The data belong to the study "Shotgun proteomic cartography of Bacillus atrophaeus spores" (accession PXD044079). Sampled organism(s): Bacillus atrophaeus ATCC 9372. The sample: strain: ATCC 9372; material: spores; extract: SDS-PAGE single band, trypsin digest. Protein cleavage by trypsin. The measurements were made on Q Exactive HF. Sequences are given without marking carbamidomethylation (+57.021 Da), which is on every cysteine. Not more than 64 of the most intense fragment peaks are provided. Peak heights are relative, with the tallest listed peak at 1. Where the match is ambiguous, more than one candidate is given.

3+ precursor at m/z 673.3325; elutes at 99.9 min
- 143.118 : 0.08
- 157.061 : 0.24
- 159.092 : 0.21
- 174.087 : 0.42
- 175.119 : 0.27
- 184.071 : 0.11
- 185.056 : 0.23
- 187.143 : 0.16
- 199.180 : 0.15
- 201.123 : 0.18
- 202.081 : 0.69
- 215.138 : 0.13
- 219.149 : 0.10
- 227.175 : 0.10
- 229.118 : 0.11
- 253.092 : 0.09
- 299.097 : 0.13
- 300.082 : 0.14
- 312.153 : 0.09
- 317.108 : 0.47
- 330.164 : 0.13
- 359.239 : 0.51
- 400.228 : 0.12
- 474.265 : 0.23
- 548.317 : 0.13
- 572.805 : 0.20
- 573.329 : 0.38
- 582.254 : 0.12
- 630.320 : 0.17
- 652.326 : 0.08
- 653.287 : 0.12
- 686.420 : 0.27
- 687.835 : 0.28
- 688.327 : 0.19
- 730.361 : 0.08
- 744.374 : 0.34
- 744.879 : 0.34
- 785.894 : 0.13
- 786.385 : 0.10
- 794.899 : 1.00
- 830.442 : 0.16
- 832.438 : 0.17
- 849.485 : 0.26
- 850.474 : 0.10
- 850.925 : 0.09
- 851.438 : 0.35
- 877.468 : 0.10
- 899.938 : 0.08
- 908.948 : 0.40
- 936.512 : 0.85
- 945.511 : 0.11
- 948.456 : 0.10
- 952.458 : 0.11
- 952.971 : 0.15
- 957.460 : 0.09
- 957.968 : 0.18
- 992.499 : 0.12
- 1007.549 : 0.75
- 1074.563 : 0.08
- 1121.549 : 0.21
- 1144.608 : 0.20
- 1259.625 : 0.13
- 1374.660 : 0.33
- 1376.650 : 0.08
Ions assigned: a2+ 174.087, y1+ 175.119, b2-H2O+ 184.071, b2-NH3+ 185.056, int IT-CO 187.143, int DI-CO 201.123, b2+ 202.081, int IT 215.138, int DI 229.118, int DH 253.092, b3-H2O+ 299.097, b3-NH3+ 300.082, int DIT-H2O 312.153, b3+ 317.108, int DIT 330.164, y3+ 359.239, y4+ 474.265, y10++ 572.805, y5+ 573.329, y11++ 630.320, y6+ 686.420, y12++ 687.835, y13++ 744.374, y13++ iso1 744.879, y14-H2O++ 785.894, y14-NH3++ 786.385, y14++ 794.899, y7+ 849.485, y15++ 851.438, y16++ 908.948, y8+ 936.512, y9+ 1007.549, y10+ 1144.608, y11+ 1259.625, y12+ 1374.660
Proposed peptides: {"NSDITIDDHASYIVDLAR": "very high, 99%"}
Elemental formula: C86H136N24O32
Intensity explained: 74%
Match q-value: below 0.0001
Protein: 6-phospho-alpha-glucosidase (BATR1942_01695, A0ABN3Z6S0)
Location: 312-329
Protein's organism: Bacillus atrophaeus
Residues whose order the peaks leave open: N1-S2, L16-A17